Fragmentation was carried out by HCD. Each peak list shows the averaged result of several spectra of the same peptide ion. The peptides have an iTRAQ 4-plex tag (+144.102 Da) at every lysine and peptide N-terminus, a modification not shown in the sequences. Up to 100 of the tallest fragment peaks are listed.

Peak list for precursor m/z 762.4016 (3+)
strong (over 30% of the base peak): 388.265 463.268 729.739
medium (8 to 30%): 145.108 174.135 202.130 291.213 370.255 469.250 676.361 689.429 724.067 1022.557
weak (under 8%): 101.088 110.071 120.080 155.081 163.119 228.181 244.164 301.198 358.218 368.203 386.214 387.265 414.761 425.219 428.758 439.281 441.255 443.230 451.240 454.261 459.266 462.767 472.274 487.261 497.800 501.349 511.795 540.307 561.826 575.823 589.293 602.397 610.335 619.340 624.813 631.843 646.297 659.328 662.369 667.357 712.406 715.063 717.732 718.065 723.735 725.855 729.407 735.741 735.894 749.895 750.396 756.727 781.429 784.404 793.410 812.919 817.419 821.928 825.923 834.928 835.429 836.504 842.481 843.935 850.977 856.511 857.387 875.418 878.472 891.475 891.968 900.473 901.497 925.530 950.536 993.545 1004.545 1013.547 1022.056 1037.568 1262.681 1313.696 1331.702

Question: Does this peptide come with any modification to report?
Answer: Yes. The peptide carries the following: phosphorylation on S7.

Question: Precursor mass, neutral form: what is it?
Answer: The m/z less the proton mass (1.00728), all multiplied by 3, is 2284.183 Da.

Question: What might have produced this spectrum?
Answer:
#1 GPSTPKS[+79.9663]PGASNFSTLPK [0.99]

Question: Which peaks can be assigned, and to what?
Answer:
y2	388.265
b7-H3PO4 2+	463.268
precursor-H3PO4 3+	729.739
b1	202.130
cleaved tag	145.108
y1	291.213
a1	174.135
b12-H3PO4 2+	676.361
b4-H2O	469.250
y2-H2O	370.255
y5	689.429
b4	487.261
y3	501.349
b10-H3PO4 2+	575.823
b6 2+	428.758
b9-H3PO4 2+	540.307
b13-H3PO4 2+ isotope	750.396
b13-H3PO4 2+	749.895
y14-H3PO4 2+	850.977
b7-H3PO4	925.530
y4	602.397
y11	1262.681
b3	386.214
y6	836.504
b3-H2O	368.203
b14-H3PO4 2+	793.410
y17-H3PO4 2+	993.545
b11-H3PO4 2+	619.340
y8	1037.568
b15-H3PO4 2+	843.935
imm(F)	120.080
y12-H3PO4	1331.702
b8-H3PO4 2+	511.795
y15-H3PO4 2+	901.497
y11 2+	631.843
b16-H3PO4 2+	900.473
y7	950.536
a4	459.266
precursor-NH3 3+	756.727
b9 2+	589.293
int. PG	155.081
b6	856.511
b10 2+	624.813
a3	358.218
b11-H2O 2+	659.328

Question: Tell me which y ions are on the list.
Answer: y1, y2, y3, y4, y5, y6, y7, y8 and y11.

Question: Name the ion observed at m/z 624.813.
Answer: Peak m/z 624.813 -> b10 2+: the first 10 residues (GPSTPKSPGA), charge 2+.

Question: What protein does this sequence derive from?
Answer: Ubiquitin carboxyl-terminal hydrolase 15 (Usp15, Q8R5H1), residues 223 to 240.

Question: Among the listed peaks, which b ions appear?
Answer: b1, b3, b4, b6, b9 and b10.